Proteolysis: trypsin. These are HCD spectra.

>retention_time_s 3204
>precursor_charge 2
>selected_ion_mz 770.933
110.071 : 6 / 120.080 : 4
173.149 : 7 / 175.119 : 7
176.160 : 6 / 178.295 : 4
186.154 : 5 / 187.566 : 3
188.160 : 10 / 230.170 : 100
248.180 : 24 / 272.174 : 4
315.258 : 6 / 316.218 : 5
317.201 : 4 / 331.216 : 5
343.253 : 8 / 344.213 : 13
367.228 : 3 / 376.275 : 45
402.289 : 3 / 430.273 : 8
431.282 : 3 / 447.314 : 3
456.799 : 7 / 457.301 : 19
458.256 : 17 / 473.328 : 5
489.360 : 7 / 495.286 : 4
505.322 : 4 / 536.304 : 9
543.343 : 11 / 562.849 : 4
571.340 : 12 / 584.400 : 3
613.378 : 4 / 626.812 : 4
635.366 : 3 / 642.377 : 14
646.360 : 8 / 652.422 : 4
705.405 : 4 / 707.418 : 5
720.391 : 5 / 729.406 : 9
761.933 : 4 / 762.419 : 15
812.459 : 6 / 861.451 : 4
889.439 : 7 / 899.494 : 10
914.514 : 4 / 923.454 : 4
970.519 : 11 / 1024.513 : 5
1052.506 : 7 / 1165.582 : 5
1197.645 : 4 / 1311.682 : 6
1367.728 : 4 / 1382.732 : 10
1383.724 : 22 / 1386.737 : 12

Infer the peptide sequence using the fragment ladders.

The precursor ion (m/z 770.933, charge 2+) has a neutral mass of 1539.851 Da.

y ladder from the C-terminus, baseline water + proton = 19.018:
y1 376.275: +357.257 = K(+229.16)
y2 489.360: +113.085 = L/I
y3 652.422: +163.062 = Y
y4 812.459: +160.037 = C(+57.02)
y5 899.494: +87.035 = S
y6 970.519: +71.025 = A
y8 1197.645: +227.126 = maybe A + R, or L/I + N, or Q + V; order not shown
Whole peptide (MH+) minus the last y ion: 343.21 = N with the terminal +229.16

b ions, from the N-terminus, starting at a proton (1.007):
b1 344.213: +343.206 = N with the terminal +229.16
b2 458.256: +114.043 = N
b3 571.340: +113.084 = L/I
b4 642.377: +71.037 = A
b5 729.406: +87.029 = S
b6 889.439: +160.033 = C(+57.02)
b7 1052.506: +163.067 = Y
b8 1165.582: +113.076 = L/I
MH+ less water exceeds the last b ion by 357.27, corresponding to K(+229.16)

The matched peptide is (tmt)-NNLASC(cam)YLK(tmt), calculated mass 1539.848 Da. The mass differences alone cannot distinguish L from I.

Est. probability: 99%
Fragment annotation:
y1 376.275
y2 489.360
y3 652.422
y4 812.459
y5 899.494
y6 970.519
y8 1197.645
b1 344.213
b2 458.256
b3 571.340
b4 642.377
b5 729.406
b6 889.439
b7 1052.506
b8 1165.582
a1 316.218
a3 543.343
a7 1024.513
parent-H2O²⁺ 761.933
parent-NH3²⁺ 762.419
cleaved tag 230.170